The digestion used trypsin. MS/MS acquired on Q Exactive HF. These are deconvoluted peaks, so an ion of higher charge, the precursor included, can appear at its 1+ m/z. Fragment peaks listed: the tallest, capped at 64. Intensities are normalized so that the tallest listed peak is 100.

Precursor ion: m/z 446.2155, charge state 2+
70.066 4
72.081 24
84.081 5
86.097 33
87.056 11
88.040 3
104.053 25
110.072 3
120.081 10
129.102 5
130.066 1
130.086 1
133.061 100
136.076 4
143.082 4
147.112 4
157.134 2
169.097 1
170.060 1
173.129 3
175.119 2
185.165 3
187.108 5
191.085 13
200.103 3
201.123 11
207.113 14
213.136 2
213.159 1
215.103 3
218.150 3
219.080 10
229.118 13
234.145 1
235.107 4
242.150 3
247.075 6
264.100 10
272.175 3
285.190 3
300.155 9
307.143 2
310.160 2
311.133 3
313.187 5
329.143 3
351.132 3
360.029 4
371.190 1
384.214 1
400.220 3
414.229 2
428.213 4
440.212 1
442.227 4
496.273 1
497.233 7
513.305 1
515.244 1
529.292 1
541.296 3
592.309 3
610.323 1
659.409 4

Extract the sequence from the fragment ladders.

Precursor: m/z 446.2155; charge: 2+; neutral mass: 890.416 Da.

y ladder as read from the C-terminus, with water plus a proton (19.018) as the base:
y1 133.061: +114.043 = N
y2 264.100: +131.039 = M
y3 351.132: +87.032 = S
Beyond the last y ion, up to the whole peptide (MH+): 540.29 = residues not identified by this step

From the N-terminus, the b series, with one proton (1.007) as its origin:
b2 229.118: +228.111 = tentatively D + L/I, or E + V, or M + P, order unknown
b3 300.155: +71.037 = A
b4 371.190: +71.035 = A
b5 428.213: +57.023 = G
b6 541.296: +113.083 = L/I
From the final b ion to the whole peptide (MH+ minus water): 332.12 = residues not identified by this step

That gives (228.111 Da)AAGLSMN; these steps do not settle the rest. Each L may be isoleucine.

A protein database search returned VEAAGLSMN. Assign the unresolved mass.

The gap of 228.111 is VE, calculated 228.111.
Whole peptide: calculated 890.417 Da, measured 890.416.

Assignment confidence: 99%
Peaks accounted for: y1 = 133.061 | y2 = 264.100 | y3 = 351.132 | b2 = 229.118 | b3 = 300.155 | b4 = 371.190 | b5 = 428.213 | b6 = 541.296 | y2-NH3 = 247.075 | b7-H2O = 610.323 | a2 = 201.123 | a5 = 400.220 | a6 = 513.305 | int AA = 143.082 | int SM-CO = 191.085 | int AAG = 200.103 | int SM = 219.080 | int AGL = 242.150 | int AAGL = 313.187 | int EAAG = 329.143 | imm(V) = 72.081 | imm(L/I) = 86.097 | imm(N) = 87.056 | imm(M) = 104.053